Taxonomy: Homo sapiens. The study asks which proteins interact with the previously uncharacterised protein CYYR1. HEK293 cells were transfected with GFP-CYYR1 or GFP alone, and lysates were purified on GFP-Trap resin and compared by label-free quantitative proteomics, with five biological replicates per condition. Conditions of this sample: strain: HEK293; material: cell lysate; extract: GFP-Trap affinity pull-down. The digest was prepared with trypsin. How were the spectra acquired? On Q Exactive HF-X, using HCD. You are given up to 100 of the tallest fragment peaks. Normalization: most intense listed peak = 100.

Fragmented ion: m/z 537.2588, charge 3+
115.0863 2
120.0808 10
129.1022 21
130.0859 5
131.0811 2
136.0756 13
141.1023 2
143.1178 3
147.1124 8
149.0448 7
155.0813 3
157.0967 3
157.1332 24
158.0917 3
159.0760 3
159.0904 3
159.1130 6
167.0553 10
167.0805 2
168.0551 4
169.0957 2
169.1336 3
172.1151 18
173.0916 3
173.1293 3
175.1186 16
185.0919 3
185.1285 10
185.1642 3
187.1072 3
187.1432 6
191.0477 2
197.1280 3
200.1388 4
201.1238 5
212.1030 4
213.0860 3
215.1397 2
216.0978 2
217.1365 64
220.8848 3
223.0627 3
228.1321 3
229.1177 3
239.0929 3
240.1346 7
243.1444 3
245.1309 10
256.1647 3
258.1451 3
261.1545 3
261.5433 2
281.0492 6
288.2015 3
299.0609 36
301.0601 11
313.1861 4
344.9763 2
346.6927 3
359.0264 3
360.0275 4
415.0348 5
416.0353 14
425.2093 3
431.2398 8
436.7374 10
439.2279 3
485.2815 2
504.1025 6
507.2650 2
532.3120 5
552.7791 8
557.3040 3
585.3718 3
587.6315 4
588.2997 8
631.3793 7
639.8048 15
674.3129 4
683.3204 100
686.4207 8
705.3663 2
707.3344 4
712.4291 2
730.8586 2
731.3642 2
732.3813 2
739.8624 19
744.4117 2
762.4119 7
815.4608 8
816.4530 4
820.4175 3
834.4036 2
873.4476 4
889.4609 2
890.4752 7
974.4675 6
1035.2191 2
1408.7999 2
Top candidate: MLSCAGADRLQTGMR
ID confidence: confident, 99%
Could also be: nothing close
PTMs: none
Calculated monoisotopic mass: 1608.7535 Da
Precursor mass error: +0.7 ppm
Share of listed intensity explained: 37%
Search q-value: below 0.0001
Stretches of unproven order: G6-D8, L10-M14
Ions assigned:
158.0917  y1-17
175.1186  y1
217.1365  a2
245.1309  b2
431.2398  y7^2
552.7791  y10^2
588.2997  y11^2
639.8048  y12^2
674.3129  y13-18^2
683.3204  y13^2
705.3663  y6
730.8586  y14-18^2
731.3642  y14-18^2 M+1
739.8624  y14^2